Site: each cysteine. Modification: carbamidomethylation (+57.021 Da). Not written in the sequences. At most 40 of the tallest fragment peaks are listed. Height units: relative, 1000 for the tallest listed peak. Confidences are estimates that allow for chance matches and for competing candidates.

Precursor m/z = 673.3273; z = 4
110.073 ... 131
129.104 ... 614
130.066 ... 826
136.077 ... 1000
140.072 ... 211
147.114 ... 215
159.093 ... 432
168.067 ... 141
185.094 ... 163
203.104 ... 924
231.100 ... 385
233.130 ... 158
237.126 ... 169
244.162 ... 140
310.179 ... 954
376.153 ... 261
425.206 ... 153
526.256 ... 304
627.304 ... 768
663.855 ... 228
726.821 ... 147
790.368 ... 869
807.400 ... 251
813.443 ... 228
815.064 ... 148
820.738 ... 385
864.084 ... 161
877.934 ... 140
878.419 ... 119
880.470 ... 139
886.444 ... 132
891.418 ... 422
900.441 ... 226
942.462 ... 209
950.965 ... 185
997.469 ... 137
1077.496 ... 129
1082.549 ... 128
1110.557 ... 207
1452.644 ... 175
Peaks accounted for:
* 147.114 = y1
* 310.179 = y2
* 425.206 = y3
* 526.256 = y4
* 627.304 = y5
* 790.368 = y6
* 891.418 = y7
* 1077.496 = y8
* 1452.644 = y11
* 726.821 = y11(2+)
* 820.738 = y20(3+)
* 231.100 = b2
* 997.469 = b9
* 1110.557 = b10
* 807.400 = b14(2+)
* 900.441 = b15(2+)
* 950.965 = b16(2+)
* 129.104 = y1-H2O
* 203.104 = a2
* 376.153 = internal-PYD
* 110.073 = imm H
* 136.077 = imm Y
* 159.093 = imm W
Match: TEGEHSKEVIKPYDWTYTTDYK
Confidence in the match: 99%
Mods: none
Calculated monoisotopic mass: 2689.2548 Da
Precursor error: +9.4 ppm
Cleavages seen: 12 of 21
Taxon: Homo sapiens
Measured neutral mass: 2689.280 Da
Residues whose order the peaks leave open: T1-E2, G3-V9, P12-D14

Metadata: Origin (species): Homo sapiens. The sample: extract: whole proteome; method: triplex SILAC (light/medium/heavy), basic reversed-phase fractionation, Q Exactive; silac mix: light lenalidomide 1 uM, medium lenalidomide 10 uM, heavy DMSO; fraction: 02. Proteolysis: trypsin. These are HCD spectra.